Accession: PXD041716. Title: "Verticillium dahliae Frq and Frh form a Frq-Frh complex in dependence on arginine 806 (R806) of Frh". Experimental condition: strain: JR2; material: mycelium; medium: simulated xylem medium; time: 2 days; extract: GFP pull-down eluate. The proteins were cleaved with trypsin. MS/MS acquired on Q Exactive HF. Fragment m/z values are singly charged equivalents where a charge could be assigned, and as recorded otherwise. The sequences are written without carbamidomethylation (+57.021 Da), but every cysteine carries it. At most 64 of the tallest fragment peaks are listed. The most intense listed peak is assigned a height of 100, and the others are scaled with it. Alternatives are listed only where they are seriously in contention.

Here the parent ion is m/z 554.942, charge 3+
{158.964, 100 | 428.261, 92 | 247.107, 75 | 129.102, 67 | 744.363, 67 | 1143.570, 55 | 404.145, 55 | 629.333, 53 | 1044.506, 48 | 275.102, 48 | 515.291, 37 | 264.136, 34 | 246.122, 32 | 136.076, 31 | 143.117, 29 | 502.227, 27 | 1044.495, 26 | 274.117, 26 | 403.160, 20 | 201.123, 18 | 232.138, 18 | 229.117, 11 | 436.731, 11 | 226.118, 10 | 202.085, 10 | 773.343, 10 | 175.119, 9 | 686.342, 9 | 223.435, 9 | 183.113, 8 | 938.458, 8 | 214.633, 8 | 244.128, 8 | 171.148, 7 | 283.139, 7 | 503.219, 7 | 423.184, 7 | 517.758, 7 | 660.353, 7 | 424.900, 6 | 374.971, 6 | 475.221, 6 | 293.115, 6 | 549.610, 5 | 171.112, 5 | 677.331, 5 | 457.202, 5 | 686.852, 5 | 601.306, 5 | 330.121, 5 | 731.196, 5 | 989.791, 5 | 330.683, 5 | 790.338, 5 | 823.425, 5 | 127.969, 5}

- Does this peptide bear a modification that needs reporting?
  Nope.

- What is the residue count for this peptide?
  A total of 15 residues.

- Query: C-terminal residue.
  It is arginine (R).

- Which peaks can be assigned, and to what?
  175.12 → y1
232.14 → y2
428.26 → y4
214.63 → y4 2+
515.29 → y5
629.33 → y6
744.36 → y7
436.73 → y8 2+
1044.51 → y10
1143.57 → y11
686.34 → y13 2+
677.33 → y13-H2O 2+
274.12 → b2-H2O
275.10 → b2-NH3
403.16 → b3-H2O
404.15 → b3-NH3
502.23 → b4-H2O
503.22 → b4-NH3
601.31 → b5-H2O
773.34 → b7-H2O
264.14 → a2
201.12 → int EV-CO
229.12 → int EV
244.13 → int DK
136.08 → immonium Y

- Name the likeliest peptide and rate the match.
  QYEVVGDKDNSPVGR
Certainty: 0.99
Lower-ranked matches: none in contention

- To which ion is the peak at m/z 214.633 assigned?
  That peak, m/z 214.633, is y4 2+: the last 4 residues (PVGR), charge 2+.

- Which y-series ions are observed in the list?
  y1, y2, y4, y5, y6, y7, y8, y10, y11 and y13.

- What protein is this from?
  Peptidase M24 domain-containing protein (BJF96_g1723, A0AA44WSH2), residues 317 to 331; it is shared, with other genes numbering 1.

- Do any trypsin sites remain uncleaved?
  missed=1; after K8.